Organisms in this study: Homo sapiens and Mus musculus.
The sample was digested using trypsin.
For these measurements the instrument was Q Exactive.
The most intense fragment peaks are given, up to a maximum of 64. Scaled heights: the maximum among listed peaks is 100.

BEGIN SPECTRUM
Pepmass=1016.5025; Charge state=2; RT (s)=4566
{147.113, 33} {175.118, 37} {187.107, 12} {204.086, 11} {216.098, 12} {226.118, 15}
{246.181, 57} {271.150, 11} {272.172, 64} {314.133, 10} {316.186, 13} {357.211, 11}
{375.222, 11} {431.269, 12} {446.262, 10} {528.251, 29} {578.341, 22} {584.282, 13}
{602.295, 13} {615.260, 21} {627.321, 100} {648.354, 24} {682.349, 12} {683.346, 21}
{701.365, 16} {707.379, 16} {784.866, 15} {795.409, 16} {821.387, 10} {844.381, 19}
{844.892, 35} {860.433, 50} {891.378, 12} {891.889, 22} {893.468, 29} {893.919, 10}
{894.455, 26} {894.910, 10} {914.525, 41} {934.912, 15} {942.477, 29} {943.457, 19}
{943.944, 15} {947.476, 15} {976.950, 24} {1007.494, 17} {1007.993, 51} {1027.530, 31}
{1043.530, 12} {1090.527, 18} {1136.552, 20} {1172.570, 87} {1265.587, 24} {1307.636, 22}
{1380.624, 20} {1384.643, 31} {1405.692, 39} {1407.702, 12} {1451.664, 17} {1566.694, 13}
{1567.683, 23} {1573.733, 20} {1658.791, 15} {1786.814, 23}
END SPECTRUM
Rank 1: NRQEVPAFTEPDTTAEVK (0.99)
Mods: none
Monoisotopic mass: 2030.9909 Da
Precursor error: -0.2 ppm
Explained intensity: 49%
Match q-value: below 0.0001
Taxon: Homo sapiens
Observed mass: 2030.990 Da
Assignments:
147.113 y1 +K
246.181 y2 +V
375.222 y3 +E
446.262 y4 +A
648.354 y6 +TT
860.433 y8 +PD
1090.527 y10 +TE
1405.692 y13 +PAF
271.150 b2 +NR
528.251 b4 +QE
627.321 b5 +V
795.409 b7 +PA
942.477 b8 +F
1043.530 b9 +T
1172.570 b10 +E
1384.643 b12 +PD
1786.814 b16
893.919 b16^2
943.457 b17^2 +V
357.211 y3-H2O
784.866 b14-H2O^2
1007.494 parent-H2O^2
1007.993 parent-NH3^2
314.133 internal PDT
615.260 internal PDTTAE